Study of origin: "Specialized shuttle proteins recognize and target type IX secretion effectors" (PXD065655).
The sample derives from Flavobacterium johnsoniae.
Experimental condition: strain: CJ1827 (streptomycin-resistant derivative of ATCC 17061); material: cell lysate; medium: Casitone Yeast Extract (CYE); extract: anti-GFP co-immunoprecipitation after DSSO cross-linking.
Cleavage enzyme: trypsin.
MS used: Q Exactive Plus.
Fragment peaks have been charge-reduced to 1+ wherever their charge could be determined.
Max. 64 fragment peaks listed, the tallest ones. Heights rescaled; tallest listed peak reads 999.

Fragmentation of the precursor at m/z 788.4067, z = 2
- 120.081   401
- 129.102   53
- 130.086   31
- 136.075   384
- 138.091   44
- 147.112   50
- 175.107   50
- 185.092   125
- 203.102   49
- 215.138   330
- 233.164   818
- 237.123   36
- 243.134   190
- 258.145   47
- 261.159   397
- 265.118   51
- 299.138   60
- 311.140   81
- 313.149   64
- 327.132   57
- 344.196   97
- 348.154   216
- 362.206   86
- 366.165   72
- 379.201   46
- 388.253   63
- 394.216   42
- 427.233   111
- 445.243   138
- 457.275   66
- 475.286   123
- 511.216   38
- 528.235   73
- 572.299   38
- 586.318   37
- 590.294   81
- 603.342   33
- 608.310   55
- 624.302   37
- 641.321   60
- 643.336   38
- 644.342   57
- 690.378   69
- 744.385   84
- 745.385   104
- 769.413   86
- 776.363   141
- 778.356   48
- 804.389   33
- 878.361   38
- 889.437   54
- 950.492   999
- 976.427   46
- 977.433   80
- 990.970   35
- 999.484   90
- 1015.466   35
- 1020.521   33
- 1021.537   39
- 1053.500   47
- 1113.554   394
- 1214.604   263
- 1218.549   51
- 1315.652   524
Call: FITTYYPSQSGALK
Probability: 99%
Share of listed intensity explained: 77% | Bonds covered: 10 of 13 | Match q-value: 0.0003 | Species: Flavobacterium johnsoniae
Peaks accounted for:
immonium F 120.081
y(1)-H2O 129.102
y(1)-NH3 130.086
immonium Y 136.075
y(1) 147.112
internal TT-CO 175.107
internal PS 185.092
internal TT 203.102
internal IT 215.138
a(2) 233.164
internal TY-CO 237.123
b(2) 261.159
internal TY 265.118
internal YY-CO 299.138
internal PSQ 313.149
internal YY 327.132
b(3)-H2O 344.196
internal YPS 348.154
b(3) 362.206
internal TTY 366.165
y(4) 388.253
y(8)²⁺ 394.216
b(4)-H2O 445.243
y(5)-H2O 457.275
y(5) 475.286
internal YYPS 511.216
y(6)-NH3 586.318
y(6) 603.342
b(5)-H2O 608.310
y(7) 690.378
y(8)-H2O 769.413
y(9) 950.492
y(10) 1113.554
y(11) 1214.604
y(12) 1315.652